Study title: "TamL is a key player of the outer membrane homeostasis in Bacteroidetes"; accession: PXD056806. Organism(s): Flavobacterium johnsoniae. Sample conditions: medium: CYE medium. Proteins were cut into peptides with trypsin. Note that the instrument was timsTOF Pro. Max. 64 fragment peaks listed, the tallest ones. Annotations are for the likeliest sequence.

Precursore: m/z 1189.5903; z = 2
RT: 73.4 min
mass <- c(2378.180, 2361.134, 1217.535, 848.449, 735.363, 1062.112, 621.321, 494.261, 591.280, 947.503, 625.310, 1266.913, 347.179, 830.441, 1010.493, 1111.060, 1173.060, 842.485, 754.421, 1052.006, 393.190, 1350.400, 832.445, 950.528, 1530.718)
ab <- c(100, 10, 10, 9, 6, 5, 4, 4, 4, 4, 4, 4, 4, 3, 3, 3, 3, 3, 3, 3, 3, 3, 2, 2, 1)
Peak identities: 621.321 b6+, 735.363 b7+, 830.441 b8-H2O+, 848.449 b8+, 947.503 b9+, 1217.535 y10+, 1530.718 y13+
Likeliest peptide: LYVTGSNLVTLTDYQSYSPEK
Confidence: good
Chemical formula: C107H164N24O37
Mass error: -1.2 ppm
Bond coverage: 5 of 20
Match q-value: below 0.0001
Measured neutral mass: 2377.166 Da